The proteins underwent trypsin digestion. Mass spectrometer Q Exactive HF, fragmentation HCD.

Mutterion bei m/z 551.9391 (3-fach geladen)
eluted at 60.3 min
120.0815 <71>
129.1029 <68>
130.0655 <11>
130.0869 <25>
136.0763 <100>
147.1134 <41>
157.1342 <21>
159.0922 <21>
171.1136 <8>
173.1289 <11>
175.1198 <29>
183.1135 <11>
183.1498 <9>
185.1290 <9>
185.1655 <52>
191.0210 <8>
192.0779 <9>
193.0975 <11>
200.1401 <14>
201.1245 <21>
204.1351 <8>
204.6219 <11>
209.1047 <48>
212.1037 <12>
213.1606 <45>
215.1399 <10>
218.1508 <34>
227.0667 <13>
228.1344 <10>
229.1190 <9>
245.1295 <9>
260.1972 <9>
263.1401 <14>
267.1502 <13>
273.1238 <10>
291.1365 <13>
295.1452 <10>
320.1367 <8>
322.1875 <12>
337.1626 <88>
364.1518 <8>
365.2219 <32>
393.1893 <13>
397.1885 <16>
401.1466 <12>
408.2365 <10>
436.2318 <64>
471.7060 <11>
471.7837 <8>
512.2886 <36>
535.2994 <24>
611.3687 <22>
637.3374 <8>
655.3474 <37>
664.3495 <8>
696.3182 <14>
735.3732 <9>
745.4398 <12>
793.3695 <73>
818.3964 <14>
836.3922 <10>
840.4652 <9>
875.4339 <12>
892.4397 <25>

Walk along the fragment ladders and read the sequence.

The precursor sits at m/z 551.9391 with charge 3+, so the neutral mass is 1652.795 Da.

The y series is read from the C-terminus and starts from water plus a proton (19.018):
y1 147.1134: +128.0956 = K
y2 218.1508: +71.0374 = A
y3 365.2219: +147.0711 = F
y4 512.2886: +147.0667 = F
y5 655.3474: +143.0588 = E(+14.02)
y7 875.4339: +220.0865 = perhaps G + Y (order unknown)
Remaining mass between the last y ion and MH+: 778.37 = an unread stretch

b ladder (N-terminus first), start = proton (1.007):
b2 209.1047: +208.0974 = perhaps A + H (order unknown)
b3 337.1626: +128.0579 = Q
b4 436.2318: +99.0692 = V
b5 535.2994: +99.0676 = V
b6 664.3495: +129.0501 = E
b8 836.3922: +172.0427 = perhaps D + G (order unknown)

Joining the ladders at b 664.3495 and y 875.4339: 115.03 = D
Joining the ladders at b 836.3922 and y 875.4339: 57.02 = G
Joining the ladders at b 836.3922 and y 655.3474: 163.07 = Y

Putting the steps together: <208.0974>QVVEDGYE[Methyl]FFAK. This is not a full sequence.

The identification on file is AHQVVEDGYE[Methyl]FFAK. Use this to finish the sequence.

208.0974 = AH (calculated 208.096)
Its calculated mass is 1652.783 Da, and the precursor gives 1652.795.

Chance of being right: 90%
Identified fragments:
120.0815 Imm-F
129.1029 y1-H2O
130.0869 y1-NH3
136.0763 Imm-Y
147.1134 y1
183.1135 y3 2+
200.1401 y2-H2O
201.1245 y2-NH3
209.1047 b2
218.1508 y2
228.1344 internal QV
229.1190 internal VE
263.1401 internal E[Methyl]F-CO
267.1502 internal FF-CO
273.1238 internal E[Methyl]F-H2O
291.1365 internal E[Methyl]F
295.1452 internal FF
320.1367 b3-NH3
337.1626 b3
364.1518 internal GYE[Methyl]
365.2219 y3
408.2365 a4
436.2318 b4
512.2886 y4
535.2994 b5
637.3374 y5-H2O
655.3474 y5
664.3495 b6
836.3922 b8
875.4339 y7